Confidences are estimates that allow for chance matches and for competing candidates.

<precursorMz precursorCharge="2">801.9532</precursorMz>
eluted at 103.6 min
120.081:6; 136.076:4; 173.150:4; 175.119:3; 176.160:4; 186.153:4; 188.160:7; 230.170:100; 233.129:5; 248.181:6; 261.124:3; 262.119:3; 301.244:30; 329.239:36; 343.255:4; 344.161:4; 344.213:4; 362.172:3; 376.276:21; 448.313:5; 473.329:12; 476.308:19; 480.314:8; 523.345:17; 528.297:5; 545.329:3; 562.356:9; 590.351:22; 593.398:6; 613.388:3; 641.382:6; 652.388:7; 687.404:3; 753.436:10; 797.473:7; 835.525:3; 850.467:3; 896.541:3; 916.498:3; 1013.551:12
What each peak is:
120.081	Imm-F
136.076	Imm-Y
230.170	tag ion
233.129	internal PY-CO
261.124	internal PY
262.119	internal FN
301.244	a1
329.239	b1
344.161	internal PYT-H2O
362.172	internal PYT
376.276	y1
448.313	a2
476.308	b2
523.345	y2
562.356	a3
590.351	b3
652.388	y3
687.404	b4
753.436	y4
850.467	b5
916.498	y5
1013.551	y6
Match: (tmt)-VFNPYTEFK(tmt)
Confidence: near certain, 99%
Formula: C72[13C]8H117N13[15N]2O19 | Error: +3.7 ppm | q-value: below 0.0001 | Source protein: EF-hand domain-containing protein D2 (Efhd2, Q9D8Y0) | Location: 79-87 | Species: Mus musculus

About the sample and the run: This one is from Mus musculus. Conditions of this sample: material: spinal cord, Triton X-100 insoluble fraction; extract: 0.5% Triton X-100 insoluble fraction. Proteins were proteolysed with trypsin. Spectrometer: Orbitrap Fusion Lumos.